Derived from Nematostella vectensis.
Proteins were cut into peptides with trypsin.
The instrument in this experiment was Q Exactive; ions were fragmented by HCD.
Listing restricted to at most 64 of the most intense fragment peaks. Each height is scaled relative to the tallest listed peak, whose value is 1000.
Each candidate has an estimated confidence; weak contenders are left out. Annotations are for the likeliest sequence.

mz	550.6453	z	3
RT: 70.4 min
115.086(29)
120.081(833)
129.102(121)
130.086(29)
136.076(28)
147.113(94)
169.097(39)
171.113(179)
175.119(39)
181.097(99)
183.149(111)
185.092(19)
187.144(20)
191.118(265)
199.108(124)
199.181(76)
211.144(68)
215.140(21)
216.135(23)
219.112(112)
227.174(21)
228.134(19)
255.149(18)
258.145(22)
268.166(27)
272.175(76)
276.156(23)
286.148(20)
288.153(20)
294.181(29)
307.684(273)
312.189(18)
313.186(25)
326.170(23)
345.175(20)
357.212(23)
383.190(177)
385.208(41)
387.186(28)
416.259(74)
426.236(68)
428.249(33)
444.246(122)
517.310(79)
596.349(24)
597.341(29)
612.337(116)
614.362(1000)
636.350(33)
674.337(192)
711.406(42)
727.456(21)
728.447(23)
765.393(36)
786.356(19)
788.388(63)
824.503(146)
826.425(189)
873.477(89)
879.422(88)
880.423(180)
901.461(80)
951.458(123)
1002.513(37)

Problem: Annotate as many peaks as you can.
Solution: 175.119 = y1 +R; 416.259 = y3 +IQ; 517.310 = y4 +T; 614.362 = y5 +P; 307.684 = y5^2+; 727.456 = y6 +L; 824.503 = y7 +P; 216.135 = b2 +SK; 345.175 = b3 +E; 444.246 = b4 +V; 612.337 = b6 +PA; 711.406 = b7 +V; 826.425 = b8 +D; 286.148 = y2-NH3; 596.349 = y5-H2O; 597.341 = y5-NH3; 199.108 = b2-NH3; 426.236 = b4-H2O; 268.166 = int VPA; 294.181 = int LPT-H2O; 312.189 = int LPT; 326.170 = int EVP; 357.212 = int KEV; 383.190 = int PAVD

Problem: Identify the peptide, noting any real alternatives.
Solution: {"SKEVPAVDPLPTIQR": 0.99}

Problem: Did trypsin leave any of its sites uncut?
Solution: 1 (after K2).

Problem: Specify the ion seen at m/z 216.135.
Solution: m/z 216.135, ion b2, the first 2 residues (SK), charge 1+.

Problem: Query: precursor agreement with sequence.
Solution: Theoretical m/z 550.6455; mass error -0.5 ppm.